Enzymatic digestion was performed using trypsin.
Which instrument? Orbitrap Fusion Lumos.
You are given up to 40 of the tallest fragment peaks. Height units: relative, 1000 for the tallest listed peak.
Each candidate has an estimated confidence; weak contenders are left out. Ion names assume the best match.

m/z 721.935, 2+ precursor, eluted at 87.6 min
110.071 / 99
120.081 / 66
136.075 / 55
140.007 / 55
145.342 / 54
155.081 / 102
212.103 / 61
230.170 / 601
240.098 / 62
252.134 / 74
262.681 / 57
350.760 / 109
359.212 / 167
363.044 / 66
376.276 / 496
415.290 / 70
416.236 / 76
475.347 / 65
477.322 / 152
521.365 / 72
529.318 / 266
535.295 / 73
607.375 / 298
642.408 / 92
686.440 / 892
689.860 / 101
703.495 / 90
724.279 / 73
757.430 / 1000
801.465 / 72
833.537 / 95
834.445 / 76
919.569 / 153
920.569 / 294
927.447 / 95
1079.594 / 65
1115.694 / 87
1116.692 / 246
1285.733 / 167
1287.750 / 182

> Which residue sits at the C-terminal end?
It is lysine (K).

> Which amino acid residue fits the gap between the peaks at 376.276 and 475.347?
A residue mass of 99.068, that of valine (V), matches the observed gap of 99.071.

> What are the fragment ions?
{"376.276": "y1 +K(tmt)", "475.347": "y2 +V", "686.440": "y4 +PN", "801.465": "y5 +D", "359.212": "b1 +(tmt)-E", "416.236": "b2 +G", "529.318": "b3 +L", "642.408": "b4 +L", "757.430": "b5 +D", "212.103": "PN internal", "230.170": "whole tag"}

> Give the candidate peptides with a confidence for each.
(tmt)-EGLLDPNVK(tmt) (almost certain)

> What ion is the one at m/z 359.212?
Peak at m/z 359.212, assigned b1: the first residue (E), charge 1+.